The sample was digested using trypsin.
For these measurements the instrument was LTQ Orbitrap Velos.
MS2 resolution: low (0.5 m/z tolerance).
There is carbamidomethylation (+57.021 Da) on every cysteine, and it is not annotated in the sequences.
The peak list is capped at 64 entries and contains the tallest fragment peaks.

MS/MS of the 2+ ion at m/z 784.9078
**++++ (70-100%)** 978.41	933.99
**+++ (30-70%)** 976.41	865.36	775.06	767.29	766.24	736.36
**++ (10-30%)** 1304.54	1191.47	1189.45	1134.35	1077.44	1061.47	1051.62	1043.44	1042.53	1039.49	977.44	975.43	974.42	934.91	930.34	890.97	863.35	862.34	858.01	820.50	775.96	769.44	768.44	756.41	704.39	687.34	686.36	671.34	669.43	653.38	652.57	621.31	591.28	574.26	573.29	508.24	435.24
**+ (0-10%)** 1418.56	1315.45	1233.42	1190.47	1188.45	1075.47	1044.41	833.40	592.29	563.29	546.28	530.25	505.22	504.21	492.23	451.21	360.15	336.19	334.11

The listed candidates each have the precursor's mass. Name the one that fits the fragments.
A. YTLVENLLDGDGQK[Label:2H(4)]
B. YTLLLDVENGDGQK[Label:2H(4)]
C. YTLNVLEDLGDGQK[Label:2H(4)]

The answer is YTLNVLEDLGDGQK[Label:2H(4)], option C. The matched b and y ions number 11 for A, 9 for B and 18 for C.

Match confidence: confident
Assignments: 336.19: y3 | 360.15: b3-H2O | 451.21: y4 | 492.23: b4 | 508.24: y5 | 530.25: y10-H2O++ | 563.29: a5 | 573.29: b5-H2O | 574.26: b5-NH3 | 591.28: b5 | 592.29: b5 iso1 | 621.31: y6 | 686.36: b6-H2O | 687.34: b6-NH3 | 704.39: b6 | 736.36: y7 | 833.40: b7 | 865.36: y8 | 930.34: b8-H2O | 978.41: y9 | 1061.47: b9 | 1077.44: y10 | 1191.47: y11 | 1233.42: b11 | 1304.54: y12 | 1418.56: b13